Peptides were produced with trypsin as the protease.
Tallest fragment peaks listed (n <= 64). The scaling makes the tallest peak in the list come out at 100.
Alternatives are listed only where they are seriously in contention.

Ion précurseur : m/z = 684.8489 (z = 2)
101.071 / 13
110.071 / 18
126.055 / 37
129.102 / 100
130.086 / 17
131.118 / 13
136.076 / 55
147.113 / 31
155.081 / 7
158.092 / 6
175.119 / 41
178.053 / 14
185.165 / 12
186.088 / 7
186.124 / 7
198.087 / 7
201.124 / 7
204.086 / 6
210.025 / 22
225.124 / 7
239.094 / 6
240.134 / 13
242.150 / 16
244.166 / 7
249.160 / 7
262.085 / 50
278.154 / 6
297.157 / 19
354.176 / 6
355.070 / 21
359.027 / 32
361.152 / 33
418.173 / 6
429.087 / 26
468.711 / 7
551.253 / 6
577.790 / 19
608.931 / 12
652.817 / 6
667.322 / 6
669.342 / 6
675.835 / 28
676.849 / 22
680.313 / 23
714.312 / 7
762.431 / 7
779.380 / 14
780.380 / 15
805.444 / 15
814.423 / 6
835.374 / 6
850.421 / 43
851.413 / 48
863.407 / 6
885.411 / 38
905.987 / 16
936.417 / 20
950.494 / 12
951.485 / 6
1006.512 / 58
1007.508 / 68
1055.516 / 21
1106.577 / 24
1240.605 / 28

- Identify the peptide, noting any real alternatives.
  KGQGISEMYTVR
Chance of being right: 99%

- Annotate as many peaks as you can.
  175.12 y1, 669.34 y5, 885.41 y7, 1055.52 y9, 1240.61 y11, 186.12 b2, 158.09 y1-NH3, 780.38 y6-H2O, 297.16 b3-NH3, 354.18 b4-NH3, 675.84 parent-H2O²⁺, 101.07 Q immonium, 136.08 Y immonium

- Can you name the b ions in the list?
  b2.

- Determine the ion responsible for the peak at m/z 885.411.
  The signal at m/z 885.411 is annotated y7: the last 7 residues (SEMYTVR), charge 1+.

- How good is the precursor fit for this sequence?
  Against the calculated m/z of 684.8506, the error is -2.5 ppm.